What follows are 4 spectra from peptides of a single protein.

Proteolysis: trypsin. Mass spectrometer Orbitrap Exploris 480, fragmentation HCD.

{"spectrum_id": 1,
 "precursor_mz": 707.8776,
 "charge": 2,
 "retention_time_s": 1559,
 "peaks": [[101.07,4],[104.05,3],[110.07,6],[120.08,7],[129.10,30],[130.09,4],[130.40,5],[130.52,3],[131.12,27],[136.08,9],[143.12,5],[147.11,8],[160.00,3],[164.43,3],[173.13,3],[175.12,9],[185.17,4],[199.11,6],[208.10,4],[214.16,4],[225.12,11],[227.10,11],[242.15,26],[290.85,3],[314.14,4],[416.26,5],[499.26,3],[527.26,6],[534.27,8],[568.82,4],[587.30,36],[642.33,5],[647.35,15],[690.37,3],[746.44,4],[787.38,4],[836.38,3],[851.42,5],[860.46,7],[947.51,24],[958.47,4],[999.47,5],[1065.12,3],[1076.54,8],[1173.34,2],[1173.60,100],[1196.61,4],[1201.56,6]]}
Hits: {"LQPESNVIMLDR": 0.99}
Fragment annotation:
imm Q	101.07
imm M	104.05
y(1)	175.12
int. PE-CO	199.11
a(2)	214.16
b(2)-NH3	225.12
int. PE	227.10
b(2)	242.15
int. PES	314.14
y(4)	534.27
y(10)++	587.30
y(11)-H2O++	642.33
y(5)	647.35
y(6)	746.44
y(7)	860.46
y(8)	947.51
y(9)	1076.54
y(10)	1173.60

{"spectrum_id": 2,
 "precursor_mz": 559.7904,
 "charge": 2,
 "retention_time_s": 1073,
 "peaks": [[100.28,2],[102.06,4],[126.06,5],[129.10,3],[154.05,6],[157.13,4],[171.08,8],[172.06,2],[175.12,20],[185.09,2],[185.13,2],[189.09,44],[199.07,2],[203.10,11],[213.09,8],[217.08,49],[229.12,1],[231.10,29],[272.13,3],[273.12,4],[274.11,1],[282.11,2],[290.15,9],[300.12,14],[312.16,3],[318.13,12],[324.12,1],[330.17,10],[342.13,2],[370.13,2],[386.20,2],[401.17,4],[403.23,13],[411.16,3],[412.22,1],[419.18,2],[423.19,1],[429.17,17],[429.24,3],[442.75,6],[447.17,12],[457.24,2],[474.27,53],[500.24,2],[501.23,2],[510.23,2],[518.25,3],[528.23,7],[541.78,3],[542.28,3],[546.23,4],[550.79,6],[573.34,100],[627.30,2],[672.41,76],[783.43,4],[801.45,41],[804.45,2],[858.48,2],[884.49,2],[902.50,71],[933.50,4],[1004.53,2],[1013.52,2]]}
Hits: {"SETEVVAIDR": 0.99}
Fragment annotation:
imm E	102.06
int. AI-CO	157.13
y(1)	175.12
int. AI	185.13
a(2)	189.09
b(2)-H2O	199.07
int. ET-CO	203.10
int. ET-H2O	213.09
b(2)	217.08
int. EV	229.12
int. ET	231.10
y(2)-NH3	273.12
y(2)	290.15
b(3)-H2O	300.12
int. TEV-H2O	312.16
b(3)	318.13
int. TEV	330.17
y(3)-NH3	386.20
y(3)	403.23
a(4)	419.18
b(4)-H2O	429.17
int. TEVV	429.24
y(8)-H2O++	442.75
b(4)	447.17
y(4)-NH3	457.24
y(4)	474.27
b(5)-H2O	528.23
p-H2O++	550.79
y(5)	573.34
b(6)-H2O	627.30
y(6)	672.41
y(7)-H2O	783.43
y(7)	801.45
y(8)-H2O	884.49
y(8)	902.50
y(9)-H2O	1013.52

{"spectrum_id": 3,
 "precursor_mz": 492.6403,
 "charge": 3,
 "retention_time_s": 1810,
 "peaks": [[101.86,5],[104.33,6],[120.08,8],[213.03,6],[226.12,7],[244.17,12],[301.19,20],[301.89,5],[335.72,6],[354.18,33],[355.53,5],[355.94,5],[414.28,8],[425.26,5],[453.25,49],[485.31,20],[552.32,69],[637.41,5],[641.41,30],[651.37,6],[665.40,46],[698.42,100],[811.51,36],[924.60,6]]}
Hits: {"PQQVVIIGGVALGPK": 0.99}
Fragment annotation:
b(2)	226.12
y(2)	244.17
y(3)	301.19
b(3)	354.18
y(4)	414.28
b(4)	453.25
y(5)	485.31
b(5)	552.32
y(7)	641.41
b(6)	665.40
y(8)	698.42
y(9)	811.51
y(10)	924.60

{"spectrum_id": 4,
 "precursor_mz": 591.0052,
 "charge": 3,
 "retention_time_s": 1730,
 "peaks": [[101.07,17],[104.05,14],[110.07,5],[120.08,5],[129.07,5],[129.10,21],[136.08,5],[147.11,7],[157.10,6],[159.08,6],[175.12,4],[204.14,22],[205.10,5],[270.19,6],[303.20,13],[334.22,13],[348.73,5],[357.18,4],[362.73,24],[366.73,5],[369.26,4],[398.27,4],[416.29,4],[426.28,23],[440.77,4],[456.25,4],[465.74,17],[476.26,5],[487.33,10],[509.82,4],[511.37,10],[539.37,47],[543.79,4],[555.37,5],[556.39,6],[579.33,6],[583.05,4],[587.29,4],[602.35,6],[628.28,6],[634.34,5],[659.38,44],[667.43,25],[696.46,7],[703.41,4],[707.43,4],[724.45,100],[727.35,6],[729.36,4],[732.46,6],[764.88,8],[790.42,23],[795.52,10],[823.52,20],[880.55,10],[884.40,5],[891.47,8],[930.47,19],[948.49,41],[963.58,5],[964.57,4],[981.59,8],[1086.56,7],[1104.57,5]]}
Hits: {"RVLGLQGVGTMGDALVGK": 0.99}
Fragment annotation:
imm Q	101.07
imm M	104.05
b(2)-NH3++	120.08
y(1)-H2O	129.10
y(1)	147.11
int. GV	157.10
int. GT	159.08
y(2)	204.14
b(5)++	270.19
y(3)	303.20
b(6)++	334.22
int. GDAL	357.18
b(7)++	362.73
b(3)	369.26
y(4)	416.29
b(4)	426.28
b(9)++	440.77
y(10)-H2O++	465.74
y(5)	487.33
a(5)	511.37
b(5)	539.37
y(12)-H2O++	543.79
y(6)	602.35
b(13)-NH3++	634.34
y(7)	659.38
b(6)	667.43
a(7)	696.46
b(7)-NH3	707.43
b(7)	724.45
y(8)	790.42
a(8)	795.52
b(8)	823.52
b(9)	880.55
y(9)	891.47
y(10)-H2O	930.47
y(10)	948.49
b(10)-H2O	963.58
b(10)-NH3	964.57
b(10)	981.59
y(12)-H2O	1086.56
y(12)	1104.57

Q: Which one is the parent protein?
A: Pyridine nucleotide-disulfide oxidoreductase (C3Y92_14575, A0A4P6HMG7, Solidesulfovibrio carbinolicus).

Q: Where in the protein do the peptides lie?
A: PQQVVIIGGVALGPK (2-16), LQPESNVIMLDR (24-35), SETEVVAIDR (84-93), RVLGLQGVGTMGDALVGK (396-413).

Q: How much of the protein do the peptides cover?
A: Sequence coverage: 55/567 residues, 10%.